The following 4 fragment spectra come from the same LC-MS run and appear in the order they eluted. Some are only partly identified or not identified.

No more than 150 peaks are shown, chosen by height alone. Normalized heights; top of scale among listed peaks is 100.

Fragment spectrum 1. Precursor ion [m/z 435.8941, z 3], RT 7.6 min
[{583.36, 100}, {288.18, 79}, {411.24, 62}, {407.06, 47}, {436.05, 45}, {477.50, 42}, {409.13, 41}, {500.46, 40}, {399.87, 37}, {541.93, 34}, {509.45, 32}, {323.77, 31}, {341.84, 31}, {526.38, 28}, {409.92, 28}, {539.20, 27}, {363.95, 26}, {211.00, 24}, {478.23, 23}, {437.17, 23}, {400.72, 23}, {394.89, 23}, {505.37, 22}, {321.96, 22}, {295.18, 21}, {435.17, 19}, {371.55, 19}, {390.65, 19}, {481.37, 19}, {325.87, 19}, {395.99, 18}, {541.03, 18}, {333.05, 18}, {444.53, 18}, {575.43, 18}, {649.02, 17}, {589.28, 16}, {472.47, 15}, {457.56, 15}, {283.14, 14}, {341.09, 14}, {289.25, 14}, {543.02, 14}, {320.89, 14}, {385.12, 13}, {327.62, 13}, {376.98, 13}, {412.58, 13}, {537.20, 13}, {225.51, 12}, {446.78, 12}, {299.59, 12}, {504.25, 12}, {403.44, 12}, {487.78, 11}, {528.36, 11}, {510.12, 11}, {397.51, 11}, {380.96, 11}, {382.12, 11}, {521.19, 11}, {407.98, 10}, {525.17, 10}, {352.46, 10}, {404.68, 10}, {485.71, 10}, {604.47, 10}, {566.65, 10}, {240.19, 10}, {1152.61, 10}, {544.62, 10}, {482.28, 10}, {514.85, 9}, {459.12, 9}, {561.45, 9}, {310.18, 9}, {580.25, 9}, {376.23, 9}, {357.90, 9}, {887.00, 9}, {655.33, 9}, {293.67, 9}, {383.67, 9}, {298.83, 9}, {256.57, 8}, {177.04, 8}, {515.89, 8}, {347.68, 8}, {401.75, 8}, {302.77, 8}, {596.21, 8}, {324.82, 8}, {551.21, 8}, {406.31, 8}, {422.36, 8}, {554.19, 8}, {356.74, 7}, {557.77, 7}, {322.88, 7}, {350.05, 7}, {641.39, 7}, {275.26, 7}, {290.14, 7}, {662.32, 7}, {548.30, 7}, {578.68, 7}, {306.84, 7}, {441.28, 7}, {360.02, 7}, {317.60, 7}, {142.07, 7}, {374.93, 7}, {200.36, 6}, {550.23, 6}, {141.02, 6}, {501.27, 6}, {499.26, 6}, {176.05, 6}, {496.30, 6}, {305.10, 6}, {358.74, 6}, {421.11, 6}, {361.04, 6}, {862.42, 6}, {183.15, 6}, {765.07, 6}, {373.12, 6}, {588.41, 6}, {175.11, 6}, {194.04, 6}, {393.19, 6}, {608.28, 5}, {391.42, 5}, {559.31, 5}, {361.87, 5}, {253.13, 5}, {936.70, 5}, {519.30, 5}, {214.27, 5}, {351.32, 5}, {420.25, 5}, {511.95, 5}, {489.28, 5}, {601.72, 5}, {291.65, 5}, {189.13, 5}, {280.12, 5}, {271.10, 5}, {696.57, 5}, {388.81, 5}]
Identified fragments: no assignments
Call: no reliable match

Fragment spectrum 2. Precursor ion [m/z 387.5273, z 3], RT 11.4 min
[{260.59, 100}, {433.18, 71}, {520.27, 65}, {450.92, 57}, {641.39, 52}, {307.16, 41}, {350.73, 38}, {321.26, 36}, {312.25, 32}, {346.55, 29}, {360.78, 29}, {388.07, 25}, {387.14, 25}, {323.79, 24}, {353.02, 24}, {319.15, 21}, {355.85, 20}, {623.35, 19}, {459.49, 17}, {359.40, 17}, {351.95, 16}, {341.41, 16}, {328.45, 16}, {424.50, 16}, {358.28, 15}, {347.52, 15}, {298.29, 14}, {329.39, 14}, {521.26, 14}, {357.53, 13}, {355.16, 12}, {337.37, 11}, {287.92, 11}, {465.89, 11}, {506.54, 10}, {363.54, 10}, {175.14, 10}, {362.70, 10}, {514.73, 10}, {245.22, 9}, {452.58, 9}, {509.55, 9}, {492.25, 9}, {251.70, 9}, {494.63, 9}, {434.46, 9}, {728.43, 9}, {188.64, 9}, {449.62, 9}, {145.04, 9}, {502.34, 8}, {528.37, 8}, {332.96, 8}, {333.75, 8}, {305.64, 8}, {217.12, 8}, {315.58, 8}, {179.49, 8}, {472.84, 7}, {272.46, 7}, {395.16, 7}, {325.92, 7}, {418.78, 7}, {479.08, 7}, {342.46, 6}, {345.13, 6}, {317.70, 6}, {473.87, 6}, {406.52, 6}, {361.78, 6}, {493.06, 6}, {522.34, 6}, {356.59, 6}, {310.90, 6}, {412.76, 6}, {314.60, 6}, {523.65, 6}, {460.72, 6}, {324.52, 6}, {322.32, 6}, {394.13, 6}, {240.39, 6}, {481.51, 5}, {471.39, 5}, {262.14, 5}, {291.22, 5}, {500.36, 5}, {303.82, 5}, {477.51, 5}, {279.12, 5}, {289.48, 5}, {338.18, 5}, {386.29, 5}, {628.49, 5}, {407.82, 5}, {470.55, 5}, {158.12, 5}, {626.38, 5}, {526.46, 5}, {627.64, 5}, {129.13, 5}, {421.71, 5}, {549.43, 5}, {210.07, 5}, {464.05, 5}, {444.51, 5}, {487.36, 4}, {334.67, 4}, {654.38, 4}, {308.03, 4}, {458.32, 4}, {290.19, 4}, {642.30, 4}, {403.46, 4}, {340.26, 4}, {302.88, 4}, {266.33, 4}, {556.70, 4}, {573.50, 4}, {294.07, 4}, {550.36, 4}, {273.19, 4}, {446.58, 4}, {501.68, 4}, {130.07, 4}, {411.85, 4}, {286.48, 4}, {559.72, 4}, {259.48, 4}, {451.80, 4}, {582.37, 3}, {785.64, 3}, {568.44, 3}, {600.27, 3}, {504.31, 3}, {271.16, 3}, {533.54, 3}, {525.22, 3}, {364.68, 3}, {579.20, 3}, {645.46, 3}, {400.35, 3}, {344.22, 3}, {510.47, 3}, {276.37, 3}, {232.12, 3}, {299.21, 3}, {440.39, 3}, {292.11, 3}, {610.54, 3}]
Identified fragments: no assignments
Call: unknown

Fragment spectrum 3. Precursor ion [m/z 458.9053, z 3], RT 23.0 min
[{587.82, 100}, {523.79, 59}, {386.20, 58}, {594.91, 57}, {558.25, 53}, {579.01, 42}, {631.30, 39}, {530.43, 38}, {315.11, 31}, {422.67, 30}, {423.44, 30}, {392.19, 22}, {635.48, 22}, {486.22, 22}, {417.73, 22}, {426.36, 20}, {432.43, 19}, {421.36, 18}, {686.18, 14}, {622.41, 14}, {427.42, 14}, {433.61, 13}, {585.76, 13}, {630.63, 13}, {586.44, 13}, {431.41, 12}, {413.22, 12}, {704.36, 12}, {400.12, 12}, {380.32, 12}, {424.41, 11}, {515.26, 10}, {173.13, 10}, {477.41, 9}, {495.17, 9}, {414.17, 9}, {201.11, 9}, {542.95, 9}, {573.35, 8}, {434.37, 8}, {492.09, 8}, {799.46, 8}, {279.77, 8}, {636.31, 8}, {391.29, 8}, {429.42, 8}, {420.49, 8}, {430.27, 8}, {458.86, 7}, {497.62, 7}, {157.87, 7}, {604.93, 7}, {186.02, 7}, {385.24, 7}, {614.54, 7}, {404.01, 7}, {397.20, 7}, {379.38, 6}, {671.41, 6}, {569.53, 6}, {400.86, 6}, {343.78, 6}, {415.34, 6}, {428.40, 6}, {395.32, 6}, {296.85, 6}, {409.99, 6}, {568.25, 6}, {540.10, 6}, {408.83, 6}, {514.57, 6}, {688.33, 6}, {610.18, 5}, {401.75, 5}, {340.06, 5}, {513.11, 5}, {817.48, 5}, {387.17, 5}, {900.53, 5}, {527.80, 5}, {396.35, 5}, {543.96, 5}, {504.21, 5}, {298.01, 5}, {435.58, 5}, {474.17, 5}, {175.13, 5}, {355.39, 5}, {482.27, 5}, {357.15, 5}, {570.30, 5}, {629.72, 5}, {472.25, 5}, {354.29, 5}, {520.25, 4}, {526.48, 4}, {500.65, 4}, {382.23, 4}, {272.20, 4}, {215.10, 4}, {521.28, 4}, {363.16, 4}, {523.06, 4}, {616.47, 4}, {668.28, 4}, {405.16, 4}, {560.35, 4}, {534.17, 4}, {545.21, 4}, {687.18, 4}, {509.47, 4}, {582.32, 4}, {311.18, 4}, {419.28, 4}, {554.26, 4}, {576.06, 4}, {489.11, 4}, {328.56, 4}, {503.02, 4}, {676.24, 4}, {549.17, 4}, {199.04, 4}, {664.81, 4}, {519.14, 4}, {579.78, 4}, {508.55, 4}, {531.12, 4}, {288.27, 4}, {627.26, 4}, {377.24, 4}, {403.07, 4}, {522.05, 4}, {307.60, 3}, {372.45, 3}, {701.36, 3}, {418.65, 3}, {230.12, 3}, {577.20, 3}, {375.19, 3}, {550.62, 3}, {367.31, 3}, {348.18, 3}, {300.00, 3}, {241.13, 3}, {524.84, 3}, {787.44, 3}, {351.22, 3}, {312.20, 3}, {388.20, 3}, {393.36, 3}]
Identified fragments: no assignments
Call: unassigned

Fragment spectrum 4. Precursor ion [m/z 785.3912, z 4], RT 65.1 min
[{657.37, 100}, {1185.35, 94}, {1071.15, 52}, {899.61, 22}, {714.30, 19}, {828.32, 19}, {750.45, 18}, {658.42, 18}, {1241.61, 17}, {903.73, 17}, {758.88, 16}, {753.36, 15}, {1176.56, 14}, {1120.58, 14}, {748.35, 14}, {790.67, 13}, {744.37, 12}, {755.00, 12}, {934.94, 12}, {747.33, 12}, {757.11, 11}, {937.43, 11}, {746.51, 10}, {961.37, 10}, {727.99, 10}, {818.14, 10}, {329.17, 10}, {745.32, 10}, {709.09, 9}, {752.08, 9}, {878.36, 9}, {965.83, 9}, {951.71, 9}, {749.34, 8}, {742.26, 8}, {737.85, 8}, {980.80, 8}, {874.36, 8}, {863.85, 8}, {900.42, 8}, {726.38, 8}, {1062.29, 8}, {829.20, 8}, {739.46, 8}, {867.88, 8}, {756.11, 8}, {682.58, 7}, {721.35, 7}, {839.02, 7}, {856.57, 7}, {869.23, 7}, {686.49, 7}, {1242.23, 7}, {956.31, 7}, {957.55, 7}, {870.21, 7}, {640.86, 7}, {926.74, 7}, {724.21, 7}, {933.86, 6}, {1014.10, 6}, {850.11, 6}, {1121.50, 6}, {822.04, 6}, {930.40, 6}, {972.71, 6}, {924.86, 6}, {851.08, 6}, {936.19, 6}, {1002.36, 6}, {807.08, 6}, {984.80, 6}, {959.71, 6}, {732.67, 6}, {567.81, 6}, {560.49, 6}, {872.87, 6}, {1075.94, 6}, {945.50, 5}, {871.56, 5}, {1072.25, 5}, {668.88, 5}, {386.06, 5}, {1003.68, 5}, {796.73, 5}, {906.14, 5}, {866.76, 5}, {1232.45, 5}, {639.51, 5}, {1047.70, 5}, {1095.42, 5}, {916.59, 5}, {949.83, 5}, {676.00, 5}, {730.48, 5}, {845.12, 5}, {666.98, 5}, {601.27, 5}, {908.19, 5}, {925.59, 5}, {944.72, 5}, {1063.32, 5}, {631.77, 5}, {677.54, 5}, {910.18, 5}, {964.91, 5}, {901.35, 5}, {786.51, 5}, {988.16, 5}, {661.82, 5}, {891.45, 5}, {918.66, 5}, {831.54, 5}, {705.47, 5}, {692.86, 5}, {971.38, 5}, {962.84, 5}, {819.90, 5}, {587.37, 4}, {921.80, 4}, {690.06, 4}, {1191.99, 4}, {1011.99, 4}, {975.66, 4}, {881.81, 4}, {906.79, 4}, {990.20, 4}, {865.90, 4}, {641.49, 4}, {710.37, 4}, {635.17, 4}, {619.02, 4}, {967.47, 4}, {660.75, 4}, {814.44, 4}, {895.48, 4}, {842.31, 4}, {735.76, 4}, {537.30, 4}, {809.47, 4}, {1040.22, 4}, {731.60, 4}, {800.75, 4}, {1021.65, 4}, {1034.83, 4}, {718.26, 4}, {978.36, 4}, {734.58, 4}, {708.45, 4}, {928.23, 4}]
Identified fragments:
657.37  y6
329.17  y6^2
899.61  y8 +EI
980.80  y17^2
758.88  y20^3 +ISN
978.36  b9
828.32  b15^2
1071.15  b19^2
1120.58  b20^2 +V
1185.35  b21^2 +E
1241.61  b22^2 +I
658.42  y6 iso1
900.42  y8 iso1
Call: SGNQVSEYISNTFLDKQNDVEIPSPTQK
ID confidence: 90%
Other possibilities: none close
Formula: C135H212N36O50
Calculated mass: 3137.5153 Da
Mass error: +6.5 ppm
Explained intensity: 30%
Bonds covered: 8 of 27
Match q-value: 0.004

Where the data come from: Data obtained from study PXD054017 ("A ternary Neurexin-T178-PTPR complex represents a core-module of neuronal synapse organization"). Organisms in this study: Mus musculus and Rattus norvegicus. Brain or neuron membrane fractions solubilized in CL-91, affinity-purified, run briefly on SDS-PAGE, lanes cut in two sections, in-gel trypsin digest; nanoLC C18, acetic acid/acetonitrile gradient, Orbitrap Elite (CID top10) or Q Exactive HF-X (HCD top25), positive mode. Experimental condition: material: brain membrane fraction; treatment: affinity purification with anti-CAC1E; method: Orbitrap Elite, CID top10. The protease used was trypsin. Method used for fragmentation: CID. Low-resolution MS/MS; allow 0.5 m/z on fragment masses.